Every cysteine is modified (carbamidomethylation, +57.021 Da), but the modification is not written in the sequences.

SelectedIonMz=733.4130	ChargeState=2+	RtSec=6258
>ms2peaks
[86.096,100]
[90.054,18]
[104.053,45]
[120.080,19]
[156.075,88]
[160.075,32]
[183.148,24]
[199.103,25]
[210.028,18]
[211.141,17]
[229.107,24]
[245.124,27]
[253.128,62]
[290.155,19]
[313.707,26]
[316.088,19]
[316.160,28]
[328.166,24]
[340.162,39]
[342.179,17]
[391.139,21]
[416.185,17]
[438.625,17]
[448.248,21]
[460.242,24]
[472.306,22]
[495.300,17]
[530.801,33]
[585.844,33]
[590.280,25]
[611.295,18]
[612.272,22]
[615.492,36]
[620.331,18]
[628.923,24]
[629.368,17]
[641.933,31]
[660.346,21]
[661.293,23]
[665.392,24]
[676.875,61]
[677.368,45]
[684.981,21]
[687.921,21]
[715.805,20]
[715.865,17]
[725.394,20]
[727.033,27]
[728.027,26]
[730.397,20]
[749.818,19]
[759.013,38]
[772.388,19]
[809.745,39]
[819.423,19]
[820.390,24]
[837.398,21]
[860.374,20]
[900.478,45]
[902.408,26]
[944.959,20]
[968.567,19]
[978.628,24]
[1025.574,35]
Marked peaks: y1 at 156.075; y2 at 253.128; y3 at 340.162; y6 at 665.392; y9 at 1025.574; y12++ at 676.875; b2 at 211.141; b3 at 342.179; b8 at 900.478; a2 at 183.148; int(PMV) at 328.166; imm L/I at 86.096; imm M at 104.053; imm F at 120.080
Assignment: IPMVFNVVILSPH 99%
Modified residues: none | Chemical formula: C70H112N16O16S | Calculated monoisotopic mass: 1464.8163 Da | Precursor mass error: -3.3 ppm | Share of listed intensity explained: 34% | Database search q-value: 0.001 | Measured neutral mass: 1464.811 Da

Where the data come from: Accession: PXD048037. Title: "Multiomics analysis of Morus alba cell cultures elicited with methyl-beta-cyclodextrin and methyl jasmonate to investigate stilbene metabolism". Derived from Morus alba. Sample conditions: material: suspension culture cells; extract: total protein, phenol extraction, tryptic digest. Enzymatic digestion was performed using trypsin. Mass spectrometer 6550 iFunnel Q-TOF LC/MS, fragmentation CID.